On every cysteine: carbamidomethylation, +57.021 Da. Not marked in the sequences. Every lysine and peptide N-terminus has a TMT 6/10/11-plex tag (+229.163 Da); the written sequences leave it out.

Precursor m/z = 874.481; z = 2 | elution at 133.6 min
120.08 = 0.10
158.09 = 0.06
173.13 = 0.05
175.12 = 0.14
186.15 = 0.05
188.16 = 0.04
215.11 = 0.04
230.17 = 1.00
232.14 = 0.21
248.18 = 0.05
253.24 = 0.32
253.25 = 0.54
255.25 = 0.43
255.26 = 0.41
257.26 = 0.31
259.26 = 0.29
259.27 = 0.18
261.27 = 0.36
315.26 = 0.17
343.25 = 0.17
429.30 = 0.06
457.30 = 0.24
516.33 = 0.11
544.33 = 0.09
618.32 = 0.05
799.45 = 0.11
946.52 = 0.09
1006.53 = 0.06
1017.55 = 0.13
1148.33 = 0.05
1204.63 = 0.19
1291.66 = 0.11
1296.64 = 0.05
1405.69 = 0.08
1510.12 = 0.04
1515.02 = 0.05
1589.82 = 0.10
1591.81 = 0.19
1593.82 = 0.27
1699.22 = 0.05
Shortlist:
1. INSPTGFALGSIEGR: 0.99
PTMs: only the fixed ones
Elemental formula: C74[13C]4H127N20[15N]O24
Calculated monoisotopic mass: 1746.9467 Da
Share of listed intensity explained: 44%
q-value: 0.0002
Residues whose order the peaks leave open: P4-T5, A8-L9, G10-E13
Ions assigned: 120.08 [immonium F], 158.09 [y1-NH3+], 175.12 [y1+], 215.11 [y2-NH3+], 230.17 [cleaved tag], 232.14 [y2+], 315.26 [a1+], 343.25 [b1+], 429.30 [a2+], 457.30 [b2+], 516.33 [a3+], 544.33 [b3+], 618.32 [y6+], 799.45 [b6+], 946.52 [b7+], 1006.53 [y10+], 1204.63 [y12+], 1291.66 [y13+], 1405.69 [y14+]

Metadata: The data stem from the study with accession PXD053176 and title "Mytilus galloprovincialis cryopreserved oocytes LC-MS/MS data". The sample analysed here came from Mytilus galloprovincialis. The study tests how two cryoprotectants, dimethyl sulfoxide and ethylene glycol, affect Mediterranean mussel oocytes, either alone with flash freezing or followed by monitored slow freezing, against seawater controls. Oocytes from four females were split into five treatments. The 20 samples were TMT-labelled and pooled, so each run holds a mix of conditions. The sample: material: oocytes; multiplexed conditions: seawater control, DMSO 1.5 M, ethylene glycol 1.5 M, each cryoprotectant with flash freezing or monitored slow freezing; fraction: 6. Proteolysis: trypsin. Analysis was carried out on LTQ Orbitrap Elite.